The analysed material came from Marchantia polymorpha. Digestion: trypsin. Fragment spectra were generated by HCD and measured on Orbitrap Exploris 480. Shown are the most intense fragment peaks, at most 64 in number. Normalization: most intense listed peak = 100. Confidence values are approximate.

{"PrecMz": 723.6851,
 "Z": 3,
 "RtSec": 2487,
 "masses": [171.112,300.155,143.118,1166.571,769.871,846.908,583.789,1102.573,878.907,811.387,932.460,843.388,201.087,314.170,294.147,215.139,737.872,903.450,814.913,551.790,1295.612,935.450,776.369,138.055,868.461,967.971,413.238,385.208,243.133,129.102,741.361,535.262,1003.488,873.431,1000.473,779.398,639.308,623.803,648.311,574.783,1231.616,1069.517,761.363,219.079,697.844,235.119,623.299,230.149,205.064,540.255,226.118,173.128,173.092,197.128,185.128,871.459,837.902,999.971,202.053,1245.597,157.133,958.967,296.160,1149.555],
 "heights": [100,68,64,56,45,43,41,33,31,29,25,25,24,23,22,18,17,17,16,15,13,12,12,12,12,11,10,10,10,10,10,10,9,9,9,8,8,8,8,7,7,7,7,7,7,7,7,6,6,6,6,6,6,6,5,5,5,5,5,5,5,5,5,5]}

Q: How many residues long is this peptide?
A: It contains 20 residues.

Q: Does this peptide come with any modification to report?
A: Yes, the peptide bears oxidation on M6 and oxidation on M19.

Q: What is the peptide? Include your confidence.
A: VAELAM[Oxidation]GSVEPHGVNRPDM[Oxidation]K, probability 99%

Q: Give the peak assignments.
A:
ion	m/z
b2	171.112
b3	300.155
a2	143.118
y10	1166.571
y14(2+)	769.871
y16-CH4SO(2+)	846.908
y10(2+)	583.789
y10-CH4SO	1102.573
y16(2+)	878.907
y15-CH4SO(2+)	811.387
y8	932.460
y15(2+)	843.388
AE internal	201.087
AEL internal	314.170
y2	294.147
EL-CO internal	215.139
y14-CH4SO(2+)	737.872
y17-CH4SO(2+)	903.450
y10-CH4SO(2+)	551.790
y11	1295.612
y17(2+)	935.450
y6	776.369
y8-CH4SO	868.461
y18-CH4SO(2+)	967.971
b4	413.238
AELA internal	385.208
EL internal	243.133
y1-H2O	129.102
y13(2+)	741.361
y9(2+)	535.262
y18(2+) M+1	1000.473
y11-H2O(2+)	639.308
y11(2+)	648.311
y10-H2O(2+)	574.783
y11-CH4SO	1231.616
y9	1069.517
y14-NH3(2+)	761.363
AM[Oxidation] internal	219.079
y12(2+)	697.844
PH internal	235.119
y2-CH4SO	230.149
M[Oxidation]G internal	205.064
AE-CO internal	173.092
LA internal	185.128
y18(2+)	999.971
LA-CO internal	157.133
AEL-H2O internal	296.160

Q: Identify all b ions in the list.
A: b2, b3 and b4.

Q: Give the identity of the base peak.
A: The identity of the m/z 171.112 peak is b2: the first 2 residues (VA), charge 1+.

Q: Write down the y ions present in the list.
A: y2, y6, y8, y9, y10, y11, y12, y13, y14, y15, y16, y17 and y18.